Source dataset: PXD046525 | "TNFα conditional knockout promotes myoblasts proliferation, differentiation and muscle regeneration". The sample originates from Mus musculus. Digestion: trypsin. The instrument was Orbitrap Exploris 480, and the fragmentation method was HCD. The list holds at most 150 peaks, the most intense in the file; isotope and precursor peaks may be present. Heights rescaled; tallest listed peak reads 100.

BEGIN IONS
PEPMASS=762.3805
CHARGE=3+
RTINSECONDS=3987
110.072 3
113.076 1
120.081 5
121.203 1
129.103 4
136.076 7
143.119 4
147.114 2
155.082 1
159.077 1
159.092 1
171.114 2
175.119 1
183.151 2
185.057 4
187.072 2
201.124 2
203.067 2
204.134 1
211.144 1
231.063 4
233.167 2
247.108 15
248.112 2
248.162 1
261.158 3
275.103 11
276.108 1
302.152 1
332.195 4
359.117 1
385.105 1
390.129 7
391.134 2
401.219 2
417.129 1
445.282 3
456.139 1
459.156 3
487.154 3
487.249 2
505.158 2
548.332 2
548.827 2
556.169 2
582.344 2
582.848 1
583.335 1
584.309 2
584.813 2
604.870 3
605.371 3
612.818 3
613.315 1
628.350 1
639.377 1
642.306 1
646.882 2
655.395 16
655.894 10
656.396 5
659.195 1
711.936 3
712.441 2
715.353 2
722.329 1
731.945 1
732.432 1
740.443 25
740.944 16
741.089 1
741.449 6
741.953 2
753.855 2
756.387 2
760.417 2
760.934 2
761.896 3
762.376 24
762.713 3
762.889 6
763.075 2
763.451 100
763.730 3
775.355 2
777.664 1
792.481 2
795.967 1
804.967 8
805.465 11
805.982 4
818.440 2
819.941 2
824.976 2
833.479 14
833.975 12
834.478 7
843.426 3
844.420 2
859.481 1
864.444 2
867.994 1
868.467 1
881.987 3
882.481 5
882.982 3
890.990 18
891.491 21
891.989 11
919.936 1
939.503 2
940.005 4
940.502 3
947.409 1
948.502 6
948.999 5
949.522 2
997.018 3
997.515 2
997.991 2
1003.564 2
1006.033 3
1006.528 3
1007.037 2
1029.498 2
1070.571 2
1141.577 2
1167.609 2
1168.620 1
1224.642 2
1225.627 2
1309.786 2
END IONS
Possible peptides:
1. EYDDN[Ammonia-loss]GEGITIFRPLHLANK, 75%
Peak labels: 740.443 is y13^2, 740.944 is y13^2 iso1, 655.395 is y11^2, 833.479 is y15^2, 833.975 is y15^2 iso1, 805.465 is y14^2 iso1, 275.103 is b2-H2O, 655.894 is y11^2 iso1, 804.967 is y14^2, 136.076 is immonium Y, 834.478 is y15^2 iso2, 390.129 is b3-H2O, 741.449 is y13^2 iso2, 120.081 is immonium F, 656.396 is y11^2 iso2, 129.103 is y1-H2O, 332.195 is y3, 231.063 is int. DD, 940.005 is y17^2 iso1, 143.119 is int. GI-CO, 997.018 is y18^2, 110.072 is immonium H, 605.371 is y10^2 iso1, 261.158 is y2, 604.870 is y10^2, 711.936 is y12^2, 445.282 is y4, 940.502 is y17^2 iso2, 881.987 is y16^2, 171.114 is int. GI, 646.882 is y11-NH3^2, 712.441 is y12^2 iso1, 505.158 is b4-H2O, 792.481 is y7, 1309.786 is y11, 939.503 is y17^2, 824.976 is y15-NH3^2, 582.344 is y5, 203.067 is int. DD-CO, 147.114 is y1, 548.332 is y9^2, 997.515 is y18^2 iso1, 187.072 is int. GE, 741.953 is y13^2 iso3, 183.151 is int. PL-CO, 756.387 is precursor-H2O^3, 391.134 is b3-H2O iso1, 731.945 is y13-NH3^2, 659.195 is b6-H2O, 795.967 is y14-H2O^2, 276.108 is b2-H2O iso1, 385.105 is int. DDN[Ammonia-loss]G, 159.077 is int. GE-CO, 211.144 is int. PL